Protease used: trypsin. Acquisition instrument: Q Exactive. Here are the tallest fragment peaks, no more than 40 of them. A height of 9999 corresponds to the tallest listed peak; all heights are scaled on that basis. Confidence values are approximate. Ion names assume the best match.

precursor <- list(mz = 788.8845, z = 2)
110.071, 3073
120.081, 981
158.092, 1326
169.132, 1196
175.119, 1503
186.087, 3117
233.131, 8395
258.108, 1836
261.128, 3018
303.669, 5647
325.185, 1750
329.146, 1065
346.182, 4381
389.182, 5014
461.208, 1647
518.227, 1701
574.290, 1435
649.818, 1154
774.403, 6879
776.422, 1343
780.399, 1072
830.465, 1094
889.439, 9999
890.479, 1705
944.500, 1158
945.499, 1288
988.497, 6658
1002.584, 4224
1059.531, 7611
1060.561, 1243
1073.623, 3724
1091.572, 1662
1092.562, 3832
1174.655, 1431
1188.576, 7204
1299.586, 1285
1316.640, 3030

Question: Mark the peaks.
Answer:
- 158.092: y1-NH3
- 175.119: y1
- 233.131: a2
- 258.108: int. QE
- 261.128: b2
- 325.185: b3-CH4SO
- 329.146: int. QEA
- 346.182: y3
- 389.182: b3
- 461.208: y4
- 518.227: b4
- 574.290: y5
- 649.818: y12-H2O 2+
- 774.403: y7
- 889.439: y8
- 988.497: y9
- 1059.531: y10
- 1188.576: y11
- 1316.640: y12

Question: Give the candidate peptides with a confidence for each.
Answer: M(+15.99)LQEAVDSLLDNGR 99%